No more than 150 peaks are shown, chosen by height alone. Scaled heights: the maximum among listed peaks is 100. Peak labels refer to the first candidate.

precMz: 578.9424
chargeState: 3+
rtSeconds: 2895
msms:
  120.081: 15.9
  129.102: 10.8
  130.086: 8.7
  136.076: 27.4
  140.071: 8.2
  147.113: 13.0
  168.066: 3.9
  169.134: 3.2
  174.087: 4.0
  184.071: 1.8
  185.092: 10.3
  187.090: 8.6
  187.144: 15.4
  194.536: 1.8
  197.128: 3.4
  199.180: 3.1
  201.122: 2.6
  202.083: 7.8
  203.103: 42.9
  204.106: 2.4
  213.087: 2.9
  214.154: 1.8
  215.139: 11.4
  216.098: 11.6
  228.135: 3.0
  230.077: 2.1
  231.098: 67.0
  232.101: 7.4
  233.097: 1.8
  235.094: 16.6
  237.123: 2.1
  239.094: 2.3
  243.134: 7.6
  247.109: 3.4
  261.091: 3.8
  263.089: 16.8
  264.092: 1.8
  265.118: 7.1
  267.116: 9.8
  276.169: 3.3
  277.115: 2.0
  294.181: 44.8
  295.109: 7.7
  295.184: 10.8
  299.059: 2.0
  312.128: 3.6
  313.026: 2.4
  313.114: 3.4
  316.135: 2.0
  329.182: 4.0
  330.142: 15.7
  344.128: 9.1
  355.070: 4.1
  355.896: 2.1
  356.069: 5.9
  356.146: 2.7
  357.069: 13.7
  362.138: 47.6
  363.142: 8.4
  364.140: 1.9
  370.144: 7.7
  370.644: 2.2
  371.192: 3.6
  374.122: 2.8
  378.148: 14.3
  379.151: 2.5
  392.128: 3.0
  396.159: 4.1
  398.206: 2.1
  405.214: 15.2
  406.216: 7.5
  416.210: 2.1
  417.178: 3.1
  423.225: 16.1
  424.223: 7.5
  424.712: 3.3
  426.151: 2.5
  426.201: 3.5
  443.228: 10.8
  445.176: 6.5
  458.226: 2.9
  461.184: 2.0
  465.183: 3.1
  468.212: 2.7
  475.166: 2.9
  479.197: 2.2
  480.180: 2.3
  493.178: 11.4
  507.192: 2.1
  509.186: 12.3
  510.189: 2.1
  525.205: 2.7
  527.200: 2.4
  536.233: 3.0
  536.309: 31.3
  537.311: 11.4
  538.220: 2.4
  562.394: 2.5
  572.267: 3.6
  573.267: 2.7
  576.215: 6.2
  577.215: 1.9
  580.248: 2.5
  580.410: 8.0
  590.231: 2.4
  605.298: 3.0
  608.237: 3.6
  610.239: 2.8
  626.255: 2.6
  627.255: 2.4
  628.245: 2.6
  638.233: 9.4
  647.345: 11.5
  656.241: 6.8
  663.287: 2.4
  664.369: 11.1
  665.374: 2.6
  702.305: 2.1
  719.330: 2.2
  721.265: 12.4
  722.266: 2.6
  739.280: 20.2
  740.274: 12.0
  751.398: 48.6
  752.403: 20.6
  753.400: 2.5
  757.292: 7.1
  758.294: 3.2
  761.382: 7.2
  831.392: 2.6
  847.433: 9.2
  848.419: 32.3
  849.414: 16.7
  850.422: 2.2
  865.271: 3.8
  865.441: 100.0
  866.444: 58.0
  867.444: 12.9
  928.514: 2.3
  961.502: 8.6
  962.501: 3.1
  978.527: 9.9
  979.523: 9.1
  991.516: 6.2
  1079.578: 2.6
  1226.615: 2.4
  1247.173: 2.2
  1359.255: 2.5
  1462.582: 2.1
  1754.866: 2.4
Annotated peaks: 120.081 imm(F), 129.102 y1-H2O, 130.086 y1-NH3, 136.076 imm(Y), 147.113 y1, 174.087 internal NS-CO, 184.071 internal NS-H2O, 187.144 internal TI-CO, 197.128 internal TI-H2O, 202.083 internal NS, 203.103 a2, 204.106 a2 M+1, 213.087 b2-H2O, 215.139 internal TI, 216.098 internal SQ, 228.135 internal IN, 231.098 b2, 232.101 b2 M+1, 233.097 internal EM-CO, 235.094 internal MM-CO, 237.123 internal YT-CO, 243.134 internal LE, 247.109 internal YT-H2O, 261.091 internal EM, 263.089 internal MM, 264.092 internal MM M+1, 265.118 internal YT, 267.116 internal MY-CO, 276.169 y2-H2O, 294.181 y2, 295.109 internal MY, 295.184 y2 M+1, 312.128 internal NSQ-H2O, 329.182 internal TIN, 330.142 internal NSQ, 344.128 b3-H2O, 362.138 b3, 363.142 b3 M+1, 371.192 internal QLE, 374.122 internal EMM-H2O, 378.148 internal MYT-H2O, 379.151 internal MYT-H2O M+1, 392.128 internal EMM, 396.159 internal MYT, 405.214 y3-H2O, 406.216 y3-H2O M+1, 423.225 y3, 424.223 y7-H2O++, 424.712 y7-NH3++, 426.151 internal MMY, 443.228 internal INSQ, 458.226 internal SQLE, 465.183 a4, 475.166 b4-H2O, 493.178 b4, 527.200 internal MMYT, 536.309 y4, 537.311 y4 M+1, 628.245 a5, 638.233 b5-H2O, 647.345 y5-NH3, 656.241 b5, 664.369 y5, 665.374 y5 M+1, 739.280 b6-H2O, 751.398 y6, 752.403 y6 M+1, 753.400 y6 M+2, 757.292 b6, 758.294 b6 M+1, 847.433 y7-H2O, 848.419 y7-NH3, 865.441 y7, 866.444 y7 M+1, 867.444 y7 M+2, 961.502 y8-NH3, 962.501 y8-NH3 M+1, 978.527 y8, 979.523 y8 M+1, 1079.578 y9
Proposed peptide: TEMMYTINSQLEFK
Match probability: 0.99
Theoretical neutral mass: 1733.8004 Da
Precursor error: +2.8 ppm
Bonds covered: 12 of 13
Source protein: Rho guanine nucleotide exchange factor 26 (ARHGEF26, Q96DR7)
Protein's organism: Homo sapiens
Observed mass: 1733.805 Da
Order not fixed by the main ion series: T1-E2

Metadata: Biological source: Homo sapiens. For digestion, trypsin was used. The method of fragmentation was HCD.